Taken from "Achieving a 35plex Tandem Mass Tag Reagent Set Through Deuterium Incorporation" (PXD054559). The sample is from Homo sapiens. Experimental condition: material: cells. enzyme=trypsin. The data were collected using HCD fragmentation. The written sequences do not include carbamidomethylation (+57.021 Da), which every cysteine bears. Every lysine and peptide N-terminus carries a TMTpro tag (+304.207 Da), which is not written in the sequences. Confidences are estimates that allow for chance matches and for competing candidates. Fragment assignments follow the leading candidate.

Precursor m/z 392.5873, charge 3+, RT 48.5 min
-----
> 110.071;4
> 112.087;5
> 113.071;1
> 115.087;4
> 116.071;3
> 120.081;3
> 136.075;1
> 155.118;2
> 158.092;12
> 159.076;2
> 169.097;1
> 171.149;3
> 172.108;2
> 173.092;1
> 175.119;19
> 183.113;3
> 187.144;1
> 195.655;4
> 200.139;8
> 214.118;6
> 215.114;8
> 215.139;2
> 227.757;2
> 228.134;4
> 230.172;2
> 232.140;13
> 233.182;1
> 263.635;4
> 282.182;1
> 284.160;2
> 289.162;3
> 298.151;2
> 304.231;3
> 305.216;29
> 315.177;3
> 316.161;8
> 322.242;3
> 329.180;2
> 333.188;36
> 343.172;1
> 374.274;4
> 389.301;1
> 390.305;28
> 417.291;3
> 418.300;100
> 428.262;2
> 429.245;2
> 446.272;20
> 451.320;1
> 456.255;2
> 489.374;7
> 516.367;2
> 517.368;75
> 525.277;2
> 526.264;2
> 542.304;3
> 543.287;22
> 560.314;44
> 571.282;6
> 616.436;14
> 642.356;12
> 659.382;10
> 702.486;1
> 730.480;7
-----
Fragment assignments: 418.30 [b1], 517.37 [b2], 560.31 [y5], 333.19 [y3], 305.22 [intact tag], 390.31 [a1], 543.29 [y5-NH3], 446.27 [y4], 175.12 [y1], 616.44 [b3], 232.14 [y2], 158.09 [y1-NH3], 642.36 [y6-NH3], 659.38 [y6], 215.11 [y2-NH3], 200.14 [int(NL-CO)], 316.16 [y3-NH3], 730.48 [b4], 489.37 [a2], 214.12 [int(VN)], 112.09 [immonium R-NH3], 228.13 [int(NL)], 542.30 [y5-H2O], 315.18 [y3-H2O], 428.26 [y4-H2O], 159.08 [int(TG)], 329.18 [int(NLT)], 215.14 [int(LT)], 429.25 [y4-NH3], 702.49 [a4], 187.14 [int(LT-CO)]
Interpretation: IVVNLTGR 99%
Molecular formula: C46[13C]7H95N13[15N]2O14
Calculated monoisotopic mass: 1174.7358 Da
Precursor error: +3.6 ppm
Intensity explained: 87%
Bonds covered: 7 of 7
Protein: Small ribosomal subunit protein uS8 (RPS15A, P62244)
Measured neutral mass: 1174.740 Da